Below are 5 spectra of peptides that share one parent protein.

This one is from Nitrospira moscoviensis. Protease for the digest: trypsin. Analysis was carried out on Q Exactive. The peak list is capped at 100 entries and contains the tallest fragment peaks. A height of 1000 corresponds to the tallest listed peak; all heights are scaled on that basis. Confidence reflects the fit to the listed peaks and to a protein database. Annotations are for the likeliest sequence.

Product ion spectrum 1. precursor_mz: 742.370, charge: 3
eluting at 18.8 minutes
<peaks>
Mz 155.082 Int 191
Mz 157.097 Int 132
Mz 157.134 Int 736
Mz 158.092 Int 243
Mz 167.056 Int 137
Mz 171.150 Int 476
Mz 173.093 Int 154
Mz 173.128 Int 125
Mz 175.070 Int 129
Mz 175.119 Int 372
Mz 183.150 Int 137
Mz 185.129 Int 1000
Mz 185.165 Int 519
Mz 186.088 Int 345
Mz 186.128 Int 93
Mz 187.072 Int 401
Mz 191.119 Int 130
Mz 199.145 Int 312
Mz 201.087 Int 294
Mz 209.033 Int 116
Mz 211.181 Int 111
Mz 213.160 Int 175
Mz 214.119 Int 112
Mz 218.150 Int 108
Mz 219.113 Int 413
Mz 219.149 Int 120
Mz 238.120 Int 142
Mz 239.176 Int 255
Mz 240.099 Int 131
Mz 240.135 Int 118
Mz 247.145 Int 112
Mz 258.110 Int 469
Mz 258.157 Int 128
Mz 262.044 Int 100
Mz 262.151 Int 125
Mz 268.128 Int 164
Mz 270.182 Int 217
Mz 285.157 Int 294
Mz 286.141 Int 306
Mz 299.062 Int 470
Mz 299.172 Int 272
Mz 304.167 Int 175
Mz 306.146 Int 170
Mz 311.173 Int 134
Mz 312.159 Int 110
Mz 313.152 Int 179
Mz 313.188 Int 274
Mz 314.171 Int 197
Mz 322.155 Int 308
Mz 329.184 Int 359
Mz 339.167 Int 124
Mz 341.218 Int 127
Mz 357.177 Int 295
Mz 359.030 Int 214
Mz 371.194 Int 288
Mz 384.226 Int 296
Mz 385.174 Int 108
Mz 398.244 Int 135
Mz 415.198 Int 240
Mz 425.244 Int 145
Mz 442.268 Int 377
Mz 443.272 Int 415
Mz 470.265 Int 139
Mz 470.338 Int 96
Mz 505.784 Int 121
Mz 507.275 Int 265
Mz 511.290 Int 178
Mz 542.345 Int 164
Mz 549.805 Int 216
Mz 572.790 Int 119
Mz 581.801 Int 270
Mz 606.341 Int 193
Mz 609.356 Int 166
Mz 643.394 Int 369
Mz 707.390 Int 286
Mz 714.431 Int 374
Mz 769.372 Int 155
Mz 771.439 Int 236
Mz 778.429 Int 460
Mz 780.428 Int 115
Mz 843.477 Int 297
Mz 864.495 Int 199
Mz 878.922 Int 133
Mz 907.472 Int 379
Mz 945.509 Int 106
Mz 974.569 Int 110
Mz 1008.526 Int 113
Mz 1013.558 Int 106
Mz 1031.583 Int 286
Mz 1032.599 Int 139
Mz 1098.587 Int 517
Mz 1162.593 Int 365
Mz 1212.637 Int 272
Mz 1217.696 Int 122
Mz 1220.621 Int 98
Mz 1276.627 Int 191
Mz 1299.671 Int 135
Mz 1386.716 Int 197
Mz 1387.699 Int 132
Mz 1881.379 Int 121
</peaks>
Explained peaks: a2 (157.134), y1-NH3 (158.092), y1 (175.119), b2 (185.129), int. AEG-H2O (240.099), int. AEG (258.110), y2-CH4SO (258.157), int. EGV-H2O (268.128), int. EGV (286.141), int. GVF (304.167), int. FAS (306.146), int. GPGT (313.152), b3 (314.171), y2 (322.155), int. AEGV (357.177), b4 (371.194), int. PGTE (385.174), a5 (442.268), y3-CH4SO (443.272), b5 (470.265), y3 (507.275), y4-CH4SO (542.345), y10-CH4SO²⁺ (549.805), y10-H2O²⁺ (572.790), y10²⁺ (581.801), y4 (606.341), y5-CH4SO (643.394), y5 (707.390), y6-CH4SO (714.431), y15²⁺ (769.372), y6 (778.429), y7-CH4SO (843.477), y7 (907.472), y8 (1008.526), y10-CH4SO (1098.587), y10 (1162.593), y12-CH4SO (1212.637), y12 (1276.627), y13-CH4SO (1299.671)
Putative peptide: LAEGVFASSSGGPGTEATVK[+57.0215]M[+15.9949]R
Conf.: 0.90
Next best: nothing close

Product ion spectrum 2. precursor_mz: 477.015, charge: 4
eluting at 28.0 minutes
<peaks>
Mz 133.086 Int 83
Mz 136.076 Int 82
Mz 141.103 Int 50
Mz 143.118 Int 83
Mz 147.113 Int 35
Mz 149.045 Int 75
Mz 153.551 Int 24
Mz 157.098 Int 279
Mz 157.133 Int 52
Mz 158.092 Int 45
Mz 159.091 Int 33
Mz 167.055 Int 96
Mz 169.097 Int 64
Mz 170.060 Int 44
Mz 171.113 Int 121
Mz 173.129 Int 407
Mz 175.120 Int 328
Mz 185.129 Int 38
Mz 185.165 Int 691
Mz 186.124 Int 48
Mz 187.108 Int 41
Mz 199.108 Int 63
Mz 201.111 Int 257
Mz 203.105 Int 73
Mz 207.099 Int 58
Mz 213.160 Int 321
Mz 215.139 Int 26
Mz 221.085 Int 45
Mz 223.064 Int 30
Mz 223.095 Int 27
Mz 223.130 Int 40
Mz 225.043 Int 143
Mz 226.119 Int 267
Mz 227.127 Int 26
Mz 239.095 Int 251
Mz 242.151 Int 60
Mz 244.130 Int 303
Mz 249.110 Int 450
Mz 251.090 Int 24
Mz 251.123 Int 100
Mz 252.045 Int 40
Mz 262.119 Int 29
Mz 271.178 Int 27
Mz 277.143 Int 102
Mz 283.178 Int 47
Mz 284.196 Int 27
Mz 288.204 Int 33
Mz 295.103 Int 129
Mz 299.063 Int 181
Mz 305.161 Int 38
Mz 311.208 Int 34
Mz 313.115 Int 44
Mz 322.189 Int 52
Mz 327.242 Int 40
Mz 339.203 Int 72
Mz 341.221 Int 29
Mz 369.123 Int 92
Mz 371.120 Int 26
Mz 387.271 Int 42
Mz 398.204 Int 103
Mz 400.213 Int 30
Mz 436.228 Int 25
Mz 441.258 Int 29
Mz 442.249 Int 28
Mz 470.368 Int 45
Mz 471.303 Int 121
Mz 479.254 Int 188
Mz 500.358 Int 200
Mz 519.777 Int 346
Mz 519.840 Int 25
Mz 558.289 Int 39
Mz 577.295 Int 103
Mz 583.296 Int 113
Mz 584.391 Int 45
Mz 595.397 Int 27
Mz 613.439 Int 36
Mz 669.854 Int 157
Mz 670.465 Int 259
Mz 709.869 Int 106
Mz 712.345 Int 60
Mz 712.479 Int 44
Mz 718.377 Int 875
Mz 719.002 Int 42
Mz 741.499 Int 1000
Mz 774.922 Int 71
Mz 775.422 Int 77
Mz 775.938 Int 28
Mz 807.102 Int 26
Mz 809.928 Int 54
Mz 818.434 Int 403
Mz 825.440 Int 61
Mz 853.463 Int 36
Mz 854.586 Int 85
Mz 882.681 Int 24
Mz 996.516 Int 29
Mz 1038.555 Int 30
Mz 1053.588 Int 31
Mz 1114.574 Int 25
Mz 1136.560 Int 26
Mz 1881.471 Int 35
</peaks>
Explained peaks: a2 (143.118), y1-NH3 (158.092), b2 (171.113), y1 (175.120), int. GVS-H2O (226.119), int. GVS (244.130), y2-NH3 (305.161), y2 (322.189), b4-H2O (339.203), int. PK[+57.0215]D (398.204), y3 (436.228), y11³⁺ (479.254), y8²⁺ (519.777), y9²⁺ (577.295), y4 (583.296), y10²⁺ (669.854), y11-NH3²⁺ (709.869), y5 (712.345), y11²⁺ (718.377), y12²⁺ (774.922), y12²⁺ isotope (775.422), y13-NH3²⁺ (809.928), y13²⁺ (818.434), y6 (825.440), y8 (1038.555), y9-NH3 (1136.560)
Putative peptide: LGVSLPK[+57.0215]DGRLEFNFR
Conf.: 0.90
Next best: nothing close

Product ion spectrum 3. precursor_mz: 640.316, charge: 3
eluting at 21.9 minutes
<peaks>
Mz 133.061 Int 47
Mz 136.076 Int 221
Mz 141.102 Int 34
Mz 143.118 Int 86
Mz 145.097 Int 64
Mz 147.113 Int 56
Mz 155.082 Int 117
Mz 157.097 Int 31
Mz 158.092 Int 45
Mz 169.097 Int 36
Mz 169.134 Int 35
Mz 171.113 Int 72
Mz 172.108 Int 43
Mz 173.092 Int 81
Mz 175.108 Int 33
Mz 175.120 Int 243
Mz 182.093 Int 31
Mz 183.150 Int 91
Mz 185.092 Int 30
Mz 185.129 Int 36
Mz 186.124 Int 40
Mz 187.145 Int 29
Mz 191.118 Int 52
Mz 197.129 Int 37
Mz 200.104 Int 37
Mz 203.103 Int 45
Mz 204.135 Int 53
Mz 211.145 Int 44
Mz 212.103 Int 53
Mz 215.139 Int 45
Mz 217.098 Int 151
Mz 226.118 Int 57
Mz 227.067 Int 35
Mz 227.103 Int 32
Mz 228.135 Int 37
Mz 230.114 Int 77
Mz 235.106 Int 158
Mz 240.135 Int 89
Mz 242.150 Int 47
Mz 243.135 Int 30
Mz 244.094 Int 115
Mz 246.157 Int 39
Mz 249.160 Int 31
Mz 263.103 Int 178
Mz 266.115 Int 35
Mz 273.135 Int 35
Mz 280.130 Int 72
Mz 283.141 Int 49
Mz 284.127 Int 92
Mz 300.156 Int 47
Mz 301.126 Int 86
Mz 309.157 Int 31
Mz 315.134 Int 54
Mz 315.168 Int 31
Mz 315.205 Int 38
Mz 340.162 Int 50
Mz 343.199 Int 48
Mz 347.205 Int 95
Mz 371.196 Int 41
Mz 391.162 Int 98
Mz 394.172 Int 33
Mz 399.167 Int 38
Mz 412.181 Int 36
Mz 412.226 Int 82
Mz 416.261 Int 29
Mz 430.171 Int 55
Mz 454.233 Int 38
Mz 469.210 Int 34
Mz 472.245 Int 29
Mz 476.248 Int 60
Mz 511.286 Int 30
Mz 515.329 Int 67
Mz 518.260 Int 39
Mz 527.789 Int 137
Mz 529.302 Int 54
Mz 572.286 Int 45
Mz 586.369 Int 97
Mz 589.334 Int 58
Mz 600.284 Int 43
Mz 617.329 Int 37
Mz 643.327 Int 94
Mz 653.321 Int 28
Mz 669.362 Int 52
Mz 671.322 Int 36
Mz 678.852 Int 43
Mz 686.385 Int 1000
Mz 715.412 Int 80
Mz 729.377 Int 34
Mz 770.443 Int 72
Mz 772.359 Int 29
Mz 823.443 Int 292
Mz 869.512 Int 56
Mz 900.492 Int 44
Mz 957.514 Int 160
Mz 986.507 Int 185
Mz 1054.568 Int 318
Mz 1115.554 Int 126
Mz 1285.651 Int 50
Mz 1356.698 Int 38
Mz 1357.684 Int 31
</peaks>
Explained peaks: imm Y (136.076), int. GL-CO (143.118), int. AT-CO (145.097), int. AT-H2O (155.082), y1-NH3 (158.092), int. GL (171.113), int. QA-CO (172.108), int. AT (173.092), y1 (175.120), int. PI-CO (183.150), int. QA (200.104), int. PI (211.145), int. LE-CO (215.139), y4-NH3²⁺ (230.114), a2 (235.106), int. AGL (242.150), int. LE (243.135), int. DQ (244.094), y2 (246.157), b2 (263.103), int. GLE (300.156), int. TAGL (343.199), y3 (347.205), int. AGLE (371.196), b3 (391.162), y7²⁺ (412.226), int. EYH (430.171), y4 (476.248), y5 (589.334), y11²⁺ (643.327), y6-NH3 (669.362), y12²⁺ (678.852), y6 (686.385), y13²⁺ (729.377), y7 (823.443), y8 (986.507), y9 (1115.554), y11 (1285.651), y12 (1356.698)
Putative peptide: FDQATAGLEYHPIETAR
Conf.: 0.99
Next best: nothing close

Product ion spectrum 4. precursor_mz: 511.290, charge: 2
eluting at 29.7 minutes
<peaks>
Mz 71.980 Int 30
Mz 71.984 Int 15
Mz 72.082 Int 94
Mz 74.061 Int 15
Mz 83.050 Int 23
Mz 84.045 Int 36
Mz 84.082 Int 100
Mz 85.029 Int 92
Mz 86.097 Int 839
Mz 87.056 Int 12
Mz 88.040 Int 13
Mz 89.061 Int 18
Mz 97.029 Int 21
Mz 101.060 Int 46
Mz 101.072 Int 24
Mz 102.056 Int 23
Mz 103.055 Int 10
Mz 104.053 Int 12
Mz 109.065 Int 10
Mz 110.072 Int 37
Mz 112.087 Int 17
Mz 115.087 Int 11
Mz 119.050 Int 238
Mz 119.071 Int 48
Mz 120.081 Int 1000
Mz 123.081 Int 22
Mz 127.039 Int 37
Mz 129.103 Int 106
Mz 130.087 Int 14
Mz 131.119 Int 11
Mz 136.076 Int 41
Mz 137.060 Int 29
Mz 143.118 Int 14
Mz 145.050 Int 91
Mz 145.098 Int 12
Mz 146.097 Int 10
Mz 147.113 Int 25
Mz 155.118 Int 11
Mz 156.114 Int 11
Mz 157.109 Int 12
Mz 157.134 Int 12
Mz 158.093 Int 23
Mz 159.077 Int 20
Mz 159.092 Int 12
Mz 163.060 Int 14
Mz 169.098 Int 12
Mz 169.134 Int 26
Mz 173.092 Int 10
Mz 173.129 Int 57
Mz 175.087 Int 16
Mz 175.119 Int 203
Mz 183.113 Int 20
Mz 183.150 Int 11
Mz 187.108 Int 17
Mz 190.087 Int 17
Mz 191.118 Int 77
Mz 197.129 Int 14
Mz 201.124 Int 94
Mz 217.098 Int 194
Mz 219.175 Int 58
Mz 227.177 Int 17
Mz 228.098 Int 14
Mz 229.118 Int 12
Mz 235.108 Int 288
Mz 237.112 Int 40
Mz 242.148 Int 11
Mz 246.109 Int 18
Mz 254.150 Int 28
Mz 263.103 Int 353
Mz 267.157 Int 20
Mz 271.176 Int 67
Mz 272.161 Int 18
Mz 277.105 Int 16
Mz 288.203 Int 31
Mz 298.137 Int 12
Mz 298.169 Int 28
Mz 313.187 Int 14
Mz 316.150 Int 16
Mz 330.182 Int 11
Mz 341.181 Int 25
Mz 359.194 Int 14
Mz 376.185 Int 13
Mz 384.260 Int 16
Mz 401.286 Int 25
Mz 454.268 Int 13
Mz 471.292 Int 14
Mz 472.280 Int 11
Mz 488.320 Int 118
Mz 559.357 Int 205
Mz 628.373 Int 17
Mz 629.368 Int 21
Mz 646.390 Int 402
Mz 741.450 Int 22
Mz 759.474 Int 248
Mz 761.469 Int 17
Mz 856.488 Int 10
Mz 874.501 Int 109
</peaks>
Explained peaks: imm L/I (86.097), imm D (88.040), imm R-NH3 (112.087), imm F (120.081), y1-H2O (157.109), y1-NH3 (158.093), int. SA (159.077), int. LS-CO (173.129), y1 (175.119), int. LS-H2O (183.113), int. LS (201.124), int. LL (227.177), int. SAS-H2O (228.098), int. DL (229.118), a2 (235.108), int. SAS (246.109), int. LSA-H2O (254.150), b2 (263.103), y2-NH3 (271.176), int. LSA (272.161), y2 (288.203), int. DLS (316.150), int. LSAS (359.194), b3 (376.185), y3-NH3 (384.260), y3 (401.286), y4-NH3 (471.292), y4 (488.320), y5 (559.357), y6-H2O (628.373), y6-NH3 (629.368), y6 (646.390), y7 (759.474), y8-H2O (856.488), y8 (874.501)
Putative peptide: FDLSASLLR
Conf.: 0.99
Next best: nothing close

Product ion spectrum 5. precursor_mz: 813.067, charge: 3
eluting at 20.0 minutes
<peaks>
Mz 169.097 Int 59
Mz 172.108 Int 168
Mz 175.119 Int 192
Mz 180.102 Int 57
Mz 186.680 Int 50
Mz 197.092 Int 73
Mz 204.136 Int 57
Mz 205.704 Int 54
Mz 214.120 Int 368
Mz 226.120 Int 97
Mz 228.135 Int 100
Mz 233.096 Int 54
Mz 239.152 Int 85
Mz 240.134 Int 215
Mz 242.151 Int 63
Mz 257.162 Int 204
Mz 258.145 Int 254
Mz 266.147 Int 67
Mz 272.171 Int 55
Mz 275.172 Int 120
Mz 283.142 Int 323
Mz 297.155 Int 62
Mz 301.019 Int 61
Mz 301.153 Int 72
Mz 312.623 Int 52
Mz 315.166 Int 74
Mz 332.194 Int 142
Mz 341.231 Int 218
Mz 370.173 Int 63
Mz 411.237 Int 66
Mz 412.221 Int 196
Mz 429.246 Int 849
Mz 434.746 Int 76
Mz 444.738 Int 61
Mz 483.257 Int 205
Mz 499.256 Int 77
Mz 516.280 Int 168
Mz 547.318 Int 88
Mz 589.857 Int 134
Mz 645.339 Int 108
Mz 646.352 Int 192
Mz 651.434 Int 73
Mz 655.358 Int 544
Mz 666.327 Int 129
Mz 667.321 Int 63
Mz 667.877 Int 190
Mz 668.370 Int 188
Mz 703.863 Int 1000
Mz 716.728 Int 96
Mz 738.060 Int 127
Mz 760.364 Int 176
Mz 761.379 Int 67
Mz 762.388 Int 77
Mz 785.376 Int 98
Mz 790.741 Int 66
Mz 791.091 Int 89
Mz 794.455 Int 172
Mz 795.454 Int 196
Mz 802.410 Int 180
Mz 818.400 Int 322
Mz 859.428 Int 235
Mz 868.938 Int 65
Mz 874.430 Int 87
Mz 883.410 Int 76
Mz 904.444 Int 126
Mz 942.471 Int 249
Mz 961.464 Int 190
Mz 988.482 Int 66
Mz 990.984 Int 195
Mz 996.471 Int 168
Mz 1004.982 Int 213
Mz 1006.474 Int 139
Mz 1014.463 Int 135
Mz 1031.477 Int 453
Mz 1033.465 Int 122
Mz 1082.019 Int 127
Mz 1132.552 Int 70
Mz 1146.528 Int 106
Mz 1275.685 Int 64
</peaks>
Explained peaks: b2-NH3 (197.092), b2 (214.120), int. NL (228.135), y2-H2O (257.162), y2-NH3 (258.145), y2 (275.172), int. PGQ (283.142), y3-NH3 (315.166), y3 (332.194), int. ANSP (370.173), y4-H2O (411.237), y4-NH3 (412.221), y4 (429.246), y5-NH3 (499.256), y5 (516.280), b11²⁺ (646.352), b12²⁺ (703.863), y8-NH3 (785.376), y8 (802.410), b14²⁺ (818.400), b16²⁺ (904.444), b17²⁺ (961.464), b18-NH3²⁺ (996.471), b18²⁺ (1004.982), y10 (1031.477), b20²⁺ (1082.019)
Putative peptide: VNLDYRFVGARN[+0.9840]NDTANSPGQK
Conf.: 0.90
Next best: nothing close

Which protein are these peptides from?
Putative Vitamin B12 transporter BtuB (NITMOv2_1830, A0A0K2GBC1).

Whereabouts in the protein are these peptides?
LAEGVFASSSGGPGTEATVKMR (84-105), FDLSASLLR (200-208), LGVSLPKDGRLEFNFR (238-253), FDQATAGLEYHPIETAR (582-598), VNLDYRFVGARNNDTANSPGQK (599-620).

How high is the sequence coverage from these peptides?
The sequence coverage is 86 of 674 residues, equal to 13%.